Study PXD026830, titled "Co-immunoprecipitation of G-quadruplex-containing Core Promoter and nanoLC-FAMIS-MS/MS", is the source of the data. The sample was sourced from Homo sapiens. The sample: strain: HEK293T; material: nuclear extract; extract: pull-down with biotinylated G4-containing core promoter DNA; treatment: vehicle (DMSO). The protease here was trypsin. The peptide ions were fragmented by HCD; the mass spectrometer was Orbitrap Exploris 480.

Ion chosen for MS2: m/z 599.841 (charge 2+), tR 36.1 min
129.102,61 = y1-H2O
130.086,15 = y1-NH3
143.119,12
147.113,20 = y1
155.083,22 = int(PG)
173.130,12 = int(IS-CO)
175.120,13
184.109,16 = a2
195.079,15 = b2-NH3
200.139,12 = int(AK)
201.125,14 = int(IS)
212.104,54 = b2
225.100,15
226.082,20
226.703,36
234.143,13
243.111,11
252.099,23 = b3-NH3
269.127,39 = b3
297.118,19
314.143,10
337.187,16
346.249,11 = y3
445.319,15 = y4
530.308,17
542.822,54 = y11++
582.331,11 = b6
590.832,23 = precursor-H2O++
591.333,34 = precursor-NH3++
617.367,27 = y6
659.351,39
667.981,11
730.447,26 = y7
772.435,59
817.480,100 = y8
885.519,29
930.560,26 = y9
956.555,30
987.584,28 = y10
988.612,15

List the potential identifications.
1. NPGISIGDVAKK: very strong

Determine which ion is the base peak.
The identity of the m/z 817.480 peak is y8: the last 8 residues (SIGDVAKK), charge 1+.

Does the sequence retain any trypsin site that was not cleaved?
1; cleavage was missed after K11.

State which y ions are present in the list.
y1, y3, y4, y6, y7, y8, y9, y10 and y11.

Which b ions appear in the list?
b2, b3 and b6.